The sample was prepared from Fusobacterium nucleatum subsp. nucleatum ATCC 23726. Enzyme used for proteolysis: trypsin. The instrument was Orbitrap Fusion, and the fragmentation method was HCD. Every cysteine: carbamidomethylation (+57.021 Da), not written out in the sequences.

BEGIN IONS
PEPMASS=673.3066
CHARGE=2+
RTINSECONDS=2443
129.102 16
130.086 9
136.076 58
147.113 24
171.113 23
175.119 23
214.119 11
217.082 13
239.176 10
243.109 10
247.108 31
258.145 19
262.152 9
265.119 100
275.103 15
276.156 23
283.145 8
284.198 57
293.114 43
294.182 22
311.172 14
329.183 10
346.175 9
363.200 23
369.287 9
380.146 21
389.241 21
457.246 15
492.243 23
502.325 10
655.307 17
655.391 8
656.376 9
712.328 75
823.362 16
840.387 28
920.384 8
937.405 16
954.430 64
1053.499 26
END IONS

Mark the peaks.
175.119,y1 +R
262.152,y2 +S
363.200,y3 +T
492.243,y4 +E
655.307,y5 +Y
712.328,y6 +G
840.387,y7 +Q
954.430,y8 +N
1053.499,y9 +V
293.114,b2 +EY
346.175,y3-NH3
823.362,y7-NH3
937.405,y8-NH3
275.103,b2-H2O
265.119,a2
214.119,internal VN
243.109,internal NQ
136.076,Imm-Y

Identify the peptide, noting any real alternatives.
EYVNQGYETSR
Est. probability: 0.99